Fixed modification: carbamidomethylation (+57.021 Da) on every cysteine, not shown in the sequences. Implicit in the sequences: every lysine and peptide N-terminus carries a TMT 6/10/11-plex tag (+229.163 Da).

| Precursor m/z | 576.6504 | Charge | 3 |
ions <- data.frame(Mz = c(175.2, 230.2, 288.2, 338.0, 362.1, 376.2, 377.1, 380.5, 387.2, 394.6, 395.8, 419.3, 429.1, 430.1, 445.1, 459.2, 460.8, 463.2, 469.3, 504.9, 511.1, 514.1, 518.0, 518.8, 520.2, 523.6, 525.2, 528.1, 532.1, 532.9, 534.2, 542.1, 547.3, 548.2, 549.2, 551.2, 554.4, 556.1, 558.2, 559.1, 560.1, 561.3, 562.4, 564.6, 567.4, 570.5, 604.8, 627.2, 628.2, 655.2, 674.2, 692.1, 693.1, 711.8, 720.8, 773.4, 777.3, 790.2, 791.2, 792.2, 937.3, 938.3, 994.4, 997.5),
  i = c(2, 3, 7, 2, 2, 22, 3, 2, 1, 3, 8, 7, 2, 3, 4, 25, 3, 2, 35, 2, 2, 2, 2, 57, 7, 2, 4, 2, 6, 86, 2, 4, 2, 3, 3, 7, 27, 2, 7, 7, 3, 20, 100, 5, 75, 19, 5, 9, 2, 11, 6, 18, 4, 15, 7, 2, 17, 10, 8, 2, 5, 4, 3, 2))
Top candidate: NGLIYFVDGTMIR
Estimated confidence: secure, 99%
Modified residues: only the fixed ones | Share of listed intensity explained: 47% | Bond coverage: 9 of 12 | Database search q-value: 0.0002 | Protein: Teneurin-3 (Tenm3, Q9WTS6) | Position in protein: 1310-1322 | Taxon: Mus musculus | Precursor neutral mass: 1726.929 Da
Assignments: b8-H2O++ (567.4), b7++ (518.8), b6++ (469.3), parent-H2O+++ (570.5), y6+ (692.1), b12++ (777.3), b11-H2O++ (711.8), b10++ or y11-H2O++ (655.2), b5+ (790.2), b4+ (627.2), b5++ or y7++ (395.8), y5-H2O+ (559.1), y2+ (288.2), y3+ (419.3), y4+ (520.2), y9++ (551.2), b11++ (720.8), y6-H2O+ (674.2), b6+ (937.3), b9++ (604.8), y6+ 13C (693.1), b4+ 13C (628.2), b3+ (514.1)

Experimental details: The sample analysed here came from Mus musculus. Protease: trypsin. Dissociation method: CID. Fragment tolerance: 0.5 m/z.